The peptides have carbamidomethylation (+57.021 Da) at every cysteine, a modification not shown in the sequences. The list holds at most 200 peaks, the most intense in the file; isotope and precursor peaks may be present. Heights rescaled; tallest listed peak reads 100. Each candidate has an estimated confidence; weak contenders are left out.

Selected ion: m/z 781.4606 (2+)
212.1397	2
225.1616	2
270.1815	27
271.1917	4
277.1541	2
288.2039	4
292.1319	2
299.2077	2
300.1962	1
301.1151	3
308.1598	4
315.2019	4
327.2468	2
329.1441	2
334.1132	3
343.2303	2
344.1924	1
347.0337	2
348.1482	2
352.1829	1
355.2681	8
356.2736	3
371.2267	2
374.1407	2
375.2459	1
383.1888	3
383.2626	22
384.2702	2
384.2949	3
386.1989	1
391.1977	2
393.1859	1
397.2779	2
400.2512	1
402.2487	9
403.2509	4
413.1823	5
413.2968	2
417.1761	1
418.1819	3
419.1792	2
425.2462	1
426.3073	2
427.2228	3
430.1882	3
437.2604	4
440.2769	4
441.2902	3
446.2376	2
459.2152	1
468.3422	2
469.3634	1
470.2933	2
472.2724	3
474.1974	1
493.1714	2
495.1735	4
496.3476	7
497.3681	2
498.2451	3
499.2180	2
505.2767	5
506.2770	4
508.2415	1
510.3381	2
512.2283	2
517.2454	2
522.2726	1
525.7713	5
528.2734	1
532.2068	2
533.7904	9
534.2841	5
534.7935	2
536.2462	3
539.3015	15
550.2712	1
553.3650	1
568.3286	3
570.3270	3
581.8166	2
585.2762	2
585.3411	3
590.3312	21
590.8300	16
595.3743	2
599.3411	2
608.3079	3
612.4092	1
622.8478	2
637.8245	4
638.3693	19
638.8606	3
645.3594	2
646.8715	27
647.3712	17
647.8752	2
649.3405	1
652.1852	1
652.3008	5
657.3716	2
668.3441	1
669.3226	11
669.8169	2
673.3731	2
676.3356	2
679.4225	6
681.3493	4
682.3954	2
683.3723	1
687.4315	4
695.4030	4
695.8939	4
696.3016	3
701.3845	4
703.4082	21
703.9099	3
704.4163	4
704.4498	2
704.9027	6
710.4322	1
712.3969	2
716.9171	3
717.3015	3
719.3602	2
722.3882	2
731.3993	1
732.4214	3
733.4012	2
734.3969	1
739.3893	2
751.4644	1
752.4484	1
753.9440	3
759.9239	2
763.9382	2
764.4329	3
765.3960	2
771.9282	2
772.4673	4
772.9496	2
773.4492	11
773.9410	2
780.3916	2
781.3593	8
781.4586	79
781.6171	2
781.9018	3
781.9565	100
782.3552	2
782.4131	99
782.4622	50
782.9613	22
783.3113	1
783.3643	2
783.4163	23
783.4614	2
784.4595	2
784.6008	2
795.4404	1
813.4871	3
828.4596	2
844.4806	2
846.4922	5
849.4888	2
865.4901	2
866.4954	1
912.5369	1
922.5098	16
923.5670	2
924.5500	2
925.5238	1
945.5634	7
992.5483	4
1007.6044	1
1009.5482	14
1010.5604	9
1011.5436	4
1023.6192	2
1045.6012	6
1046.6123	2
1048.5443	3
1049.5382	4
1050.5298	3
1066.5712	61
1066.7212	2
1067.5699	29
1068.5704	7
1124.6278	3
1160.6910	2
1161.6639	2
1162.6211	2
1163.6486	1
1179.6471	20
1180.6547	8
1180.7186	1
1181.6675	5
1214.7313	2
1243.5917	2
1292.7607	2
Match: GVLIIGSGNIVHNLR (almost certain, 99%)
Molecular formula: C69H120N22O19; Precursor error: -2.2 ppm; Intensity explained: 59%; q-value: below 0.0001; Residues the ladder does not order: G1-V2, L14-R15
Peak assignments: 270.1815 b(3); 288.2039 y(2); 355.2681 a(4); 356.2736 a(4) 13C; 371.2267 internal-IIGS; 383.2626 b(4); 397.2779 internal-LIIG; 402.2487 y(3); 403.2509 y(3) 13C; 496.3476 b(5); 505.2767 y(9)(2+); 522.2726 y(4)-NH3; 533.7904 y(10)(2+); 539.3015 y(4); 553.3650 b(6); 581.8166 y(11)-NH3(2+); 590.3312 y(11)(2+); 590.8300 y(11)(2+) 13C; 638.3693 y(5); 646.8715 y(12)(2+); 647.3712 y(12)(2+) 13C; 647.8752 y(12)(2+) 13C2; 679.4225 b(8)-H2O; 703.4082 y(13)(2+); 703.9099 y(13)(2+) 13C; 704.4163 y(13)(2+) 13C2; 751.4644 y(6); 772.4673 p-H2O(2+); 772.9496 p-NH3(2+); 781.4586 p(2+); 781.9565 p(2+) 13C; 782.4622 p(2+) 13C2; 782.9613 p(2+) 13C3; 865.4901 y(7); 866.4954 y(7) 13C; 922.5098 y(8); 924.5500 b(10); 1009.5482 y(9); 1010.5604 y(9) 13C; 1023.6192 b(11); 1048.5443 y(10)-H2O; 1049.5382 y(10)-NH3; 1066.5712 y(10); 1067.5699 y(10) 13C; 1068.5704 y(10) 13C2; 1160.6910 b(12); 1161.6639 y(11)-H2O; 1162.6211 y(11)-NH3; 1179.6471 y(11); 1180.6547 y(11) 13C; 1181.6675 y(11) 13C2; 1292.7607 y(12)

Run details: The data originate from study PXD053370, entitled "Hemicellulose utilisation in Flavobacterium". The sample was obtained from Flavobacterium sp. F52. Recorded for this sample: material: whole cells; medium: minimal A medium with glucose. The protease used was trypsin. Instrument | Orbitrap Fusion.